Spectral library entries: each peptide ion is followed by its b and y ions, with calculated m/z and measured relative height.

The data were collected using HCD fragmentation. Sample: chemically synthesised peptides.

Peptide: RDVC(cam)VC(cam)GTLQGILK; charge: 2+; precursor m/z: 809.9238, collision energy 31
147.113; 519 [y1] / 260.197; 929 [y2] / 272.135; 150 [b2]
371.204; 50 [b3] / 373.281; 110 [y3] / 430.302; 450 [y4]
474.705; 190 [b8++] / 531.234; 160 [b4] / 558.361; 110 [y5]
595.276; 110 [b10++] / 623.787; 909 [b11++] / 630.303; 260 [b5]
790.333; 180 [b6] / 847.355; 110 [b7] / 948.403; 440 [b8]
989.545; 100 [y9] / 1061.487; 559 [b9] / 1189.545; 420 [b10]
1246.567; 999 [b11] / 1359.651; 589 [b12] / 1472.735; 190 [b13]

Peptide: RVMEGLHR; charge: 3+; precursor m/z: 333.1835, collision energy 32
156.593; 370 [y2++] / 175.119; 949 [y1] / 213.135; 50 [y3++]
256.177; 789 [b2] / 312.178; 999 [y2] / 387.217; 739 [b3]
425.262; 230 [y3] / 482.283; 480 [y4] / 516.260; 350 [b4]
573.281; 460 [b5] / 611.326; 210 [y5]

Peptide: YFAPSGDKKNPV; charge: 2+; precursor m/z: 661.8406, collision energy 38
215.139; 909 [y2] / 311.139; 999 [b2] / 329.182; 100 [y3]
382.176; 110 [b3] / 422.730; 100 [y8++] / 457.277; 90 [y4]
471.256; 519 [y9++] / 506.775; 100 [y10++] / 585.372; 140 [y5]
757.420; 90 [y7] / 844.452; 270 [y8] / 941.505; 360 [y9]
994.499; 50 [b9] / 1012.542; 130 [y10] / 1108.542; 40 [b10]

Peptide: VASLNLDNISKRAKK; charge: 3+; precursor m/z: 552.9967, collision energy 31
147.113; 140 [y1] / 171.113; 250 [b2] / 258.145; 70 [b3]
275.208; 100 [y2] / 371.229; 10 [b4] / 472.804; 50 [y8++]
502.346; 20 [y4] / 530.317; 80 [y9++] / 586.859; 100 [y10++]
643.881; 350 [y11++] / 700.423; 170 [y12++] / 717.473; 40 [y6]
743.939; 999 [y13++] / 755.939; 60 [b14++] / 779.457; 519 [y14++]
830.557; 20 [y7] / 944.600; 40 [y8] / 1059.627; 30 [y9]

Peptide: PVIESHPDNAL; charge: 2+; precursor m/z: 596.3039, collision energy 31
132.102; 120 [y1] / 197.128; 809 [b2] / 310.213; 80 [b3]
438.217; 150 [b8++] / 495.238; 330 [b9++] / 526.287; 50 [b5]
529.262; 420 [y5] / 530.757; 170 [b10++] / 663.346; 180 [b6]
666.321; 90 [y6] / 753.353; 180 [y7] / 875.426; 70 [b8]
882.395; 260 [y8] / 989.469; 60 [b9] / 995.479; 999 [y9]
1060.506; 100 [b10] / 1094.548; 240 [y10]

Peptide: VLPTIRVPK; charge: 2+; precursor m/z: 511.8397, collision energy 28
213.160; 90 [b2] / 244.166; 20 [y2] / 405.763; 999 [y7++]
462.305; 60 [y8++] / 612.419; 30 [y5] / 713.467; 50 [y6]
810.520; 410 [y7]